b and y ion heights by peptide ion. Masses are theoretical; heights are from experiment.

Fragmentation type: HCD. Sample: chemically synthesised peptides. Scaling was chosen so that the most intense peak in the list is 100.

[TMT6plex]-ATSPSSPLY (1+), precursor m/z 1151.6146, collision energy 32
295.1652(4) y_2
301.2073(29) b_1
392.2180(29) y_3
402.2550(40) b_2
479.2500(7) y_4
489.2870(87) b_3
586.3398(2) b_4
663.3348(21) y_6
673.3718(51) b_5
750.3668(6) y_7
760.4039(100) b_6
851.4146(3) y_8
970.5406(34) b_8

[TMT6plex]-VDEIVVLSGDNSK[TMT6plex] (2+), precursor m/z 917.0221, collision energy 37
329.2386(29) b_1
376.2757(30) y_1
444.2656(77) b_2
463.3078(21) y_2
573.3082(100) b_3
577.3507(63) y_3
686.3922(79) b_4
692.3776(8) y_4
749.3991(24) y_5
785.4606(83) b_5
836.4312(44) y_6
884.5291(53) b_6
949.5152(38) y_7
997.6131(19) b_7
1048.5836(28) y_8
1084.6451(6) b_8
1147.6520(21) y_9
1256.6936(8) b_10
1260.7361(7) y_10
1370.7365(2) b_11
1389.7787(8) y_11
1457.7686(2) b_12
1504.8057(7) y_12

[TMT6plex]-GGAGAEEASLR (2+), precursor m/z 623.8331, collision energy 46
175.1190(100) y_1
287.1917(15) b_1
288.1610(1) y_5++
288.2030(13) y_2
344.2131(16) b_2
375.2350(9) y_3
415.2502(17) b_3
446.2722(39) y_4
472.2717(47) b_4
543.3088(65) b_5
575.3148(21) y_5
672.3514(74) b_6
704.3574(2) y_6
775.3945(6) y_7
801.3940(48) b_7
832.4159(7) y_8
872.4312(15) b_8
903.4531(3) y_9
959.4631(6) b_9
960.4745(8) y_10

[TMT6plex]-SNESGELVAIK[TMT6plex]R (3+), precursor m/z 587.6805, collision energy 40
175.1190(49) y_1
266.6920(3) y_2++
317.2022(11) b_1
323.2341(3) y_3++
358.7527(6) y_4++
408.2869(5) y_5++
431.2452(13) b_2
464.8289(31) y_6++
529.3502(2) y_7++
532.3768(6) y_2
557.8609(4) y_8++
560.2878(24) b_3
601.3770(20) y_9++
645.4609(6) y_3
647.3198(17) b_4
665.8983(7) y_10++
704.3412(31) b_5
716.4980(21) y_4
722.9197(14) y_11++
793.9614(27) b_11++
815.5665(17) y_5
833.3839(100) b_6
928.6505(9) y_6
946.4679(43) b_7
1045.5364(14) b_8
1057.6931(3) y_7
1114.7146(11) y_8
1116.5735(13) b_9
1201.7466(13) y_9
1229.6575(5) b_10
1330.7892(4) y_10

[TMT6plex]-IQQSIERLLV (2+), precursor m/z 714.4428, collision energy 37
118.0863(3) y_1
231.1703(22) y_2
343.2543(83) b_1
344.2544(11) y_3
471.3128(42) b_2
500.3555(36) y_4
542.8193(100) b_7++
543.3193(38) y_9++
599.3714(66) b_3
629.3981(10) y_5
655.9033(51) b_9++
686.4034(49) b_4
799.4875(41) b_5
829.5142(22) y_7
928.5301(27) b_6
957.5728(23) y_8
1085.6313(64) y_9

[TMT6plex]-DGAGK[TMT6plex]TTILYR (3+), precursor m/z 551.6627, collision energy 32
175.1190(56) y_1
338.1823(4) y_2
345.1971(12) b_1
444.2712(10) b_5++
451.2664(4) y_3
473.2557(4) b_3
494.7950(6) b_6++
545.3188(58) b_7++
564.3504(4) y_4
590.8662(10) y_8++
601.8609(73) b_8++
626.3848(6) y_9++
654.8955(65) y_10++
658.4030(100) b_9++
665.3981(6) y_5
739.9346(46) b_10++
766.4457(4) y_6

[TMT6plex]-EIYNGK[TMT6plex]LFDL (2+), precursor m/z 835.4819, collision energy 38
247.1288(2) y_2
359.2128(100) b_1
472.2969(45) b_2
582.3448(44) b_6++
635.3602(22) b_3
638.8869(24) b_7++
712.4211(19) b_8++
749.4031(18) b_4
769.9346(74) b_9++
806.4246(9) b_5
864.5392(4) y_5
921.5607(13) y_6
1035.6036(10) y_7
1163.6825(1) b_6
1198.6670(12) y_8
1311.7510(8) y_9

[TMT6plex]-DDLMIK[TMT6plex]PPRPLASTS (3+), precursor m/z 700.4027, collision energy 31
106.0499(2) y_1
207.0975(6) y_2
294.1296(2) y_3
345.1971(15) b_1
460.2241(35) b_2
463.2587(3) y_9++
573.3082(8) b_3
575.3035(7) y_6
587.8489(100) b_6++
636.3753(5) b_7++
641.8876(11) y_10++
698.4297(9) y_11++
704.3486(12) b_4
762.9523(11) b_9++
763.9500(5) y_12++
817.4327(6) b_5
820.4919(36) y_13++
828.4574(3) y_8
878.0054(12) y_14++
903.5392(4) b_12++
925.5101(32) y_9
947.0552(4) b_13++

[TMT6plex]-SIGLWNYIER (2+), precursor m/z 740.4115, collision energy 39
175.1190(100) y_1
304.1616(8) y_2
317.2022(60) b_1
417.2456(5) y_3
430.2863(26) b_2
487.3078(38) b_3
580.3090(9) y_4
600.3918(72) b_4
694.3519(10) y_5
786.4711(31) b_5
880.4312(16) y_6
900.5141(70) b_6
993.5153(8) y_7
1050.5367(41) y_8
1063.5774(29) b_7
1163.6207(20) y_9
1176.6615(7) b_8
1305.7041(15) b_9

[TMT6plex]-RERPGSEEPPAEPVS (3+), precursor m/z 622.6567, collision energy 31
205.1183(1) y_2
302.1711(17) y_3
585.8069(6) b_8++
634.3333(4) b_9++
718.3782(17) b_11++
782.8995(100) b_12++
880.9601(1) b_14++

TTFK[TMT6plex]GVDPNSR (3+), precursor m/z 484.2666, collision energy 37
175.1190(6) y_1
203.1026(6) b_2
237.1270(2) y_4++
262.1510(2) y_2
376.1939(2) y_3
473.2467(100) y_4
551.3143(8) y_8++
588.2736(10) y_5
624.8485(9) y_9++
687.3420(2) y_6
744.3635(11) y_7
764.4504(1) b_5

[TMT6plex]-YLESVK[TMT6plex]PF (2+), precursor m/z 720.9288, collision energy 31
166.0863(2) y_1
263.1390(6) y_2
393.2336(22) b_1
506.3176(13) b_2
589.8629(100) b_6++
620.3969(14) y_3
635.3602(21) b_3
719.4653(5) y_4
722.3922(16) b_4
806.4974(15) y_5
821.4606(16) b_5
935.5400(14) y_6
1048.6240(20) y_7
1178.7185(5) b_6